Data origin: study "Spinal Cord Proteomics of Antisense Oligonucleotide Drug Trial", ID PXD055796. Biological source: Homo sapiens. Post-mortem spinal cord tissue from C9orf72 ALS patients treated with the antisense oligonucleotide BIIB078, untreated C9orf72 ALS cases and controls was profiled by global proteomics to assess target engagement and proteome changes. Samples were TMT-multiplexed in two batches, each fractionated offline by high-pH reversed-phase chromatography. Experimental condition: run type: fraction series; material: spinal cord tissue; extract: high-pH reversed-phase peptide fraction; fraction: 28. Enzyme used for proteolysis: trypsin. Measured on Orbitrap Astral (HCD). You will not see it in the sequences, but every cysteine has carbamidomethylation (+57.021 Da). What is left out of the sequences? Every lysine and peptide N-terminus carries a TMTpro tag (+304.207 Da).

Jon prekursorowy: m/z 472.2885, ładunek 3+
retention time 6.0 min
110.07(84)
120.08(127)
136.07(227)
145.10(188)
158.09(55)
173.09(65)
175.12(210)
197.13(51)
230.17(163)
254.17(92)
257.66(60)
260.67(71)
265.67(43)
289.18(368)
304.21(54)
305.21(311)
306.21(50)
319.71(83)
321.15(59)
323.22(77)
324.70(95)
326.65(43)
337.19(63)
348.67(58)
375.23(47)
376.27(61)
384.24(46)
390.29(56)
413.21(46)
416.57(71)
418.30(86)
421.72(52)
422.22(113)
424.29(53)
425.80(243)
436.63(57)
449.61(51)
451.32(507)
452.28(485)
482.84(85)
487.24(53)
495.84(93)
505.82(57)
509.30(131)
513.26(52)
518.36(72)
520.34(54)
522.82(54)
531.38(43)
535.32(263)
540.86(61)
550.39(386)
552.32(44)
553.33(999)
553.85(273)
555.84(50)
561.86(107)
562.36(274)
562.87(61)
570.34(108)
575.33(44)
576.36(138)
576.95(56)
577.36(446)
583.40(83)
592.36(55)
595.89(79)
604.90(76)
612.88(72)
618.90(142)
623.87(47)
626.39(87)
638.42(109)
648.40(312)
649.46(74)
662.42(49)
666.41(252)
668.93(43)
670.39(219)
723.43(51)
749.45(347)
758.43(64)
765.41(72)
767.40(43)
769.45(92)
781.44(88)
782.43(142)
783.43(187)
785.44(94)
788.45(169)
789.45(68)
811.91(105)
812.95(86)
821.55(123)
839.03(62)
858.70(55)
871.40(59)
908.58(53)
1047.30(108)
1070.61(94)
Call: FTITAGS(-h2o)K
Assignment confidence: 90%
Mods: dehydration on S7
Molecular formula: C53[13C]14H109N11[15N]4O17
Explained intensity: 39%
Backbone bonds with an ion: 7 of 7
Source protein: Fatty acid-binding protein, liver (FABP1, P07148)
Location: 50-57
Species: Homo sapiens
Precursor neutral mass: 1413.844 Da
Residues the ladder does not order: none
Peak identities:
- 120.08: imm F
- 260.67: y2²⁺
- 289.18: y3²⁺
- 305.21: whole tag
- 324.70: y4²⁺
- 375.23: y5²⁺
- 424.29: a1
- 451.32: y1
- 452.28: b1
- 520.34: y2
- 535.32: b2-H2O
- 553.33: b2
- 577.36: y3
- 638.42: a3
- 648.40: y4
- 666.41: b3
- 749.45: y5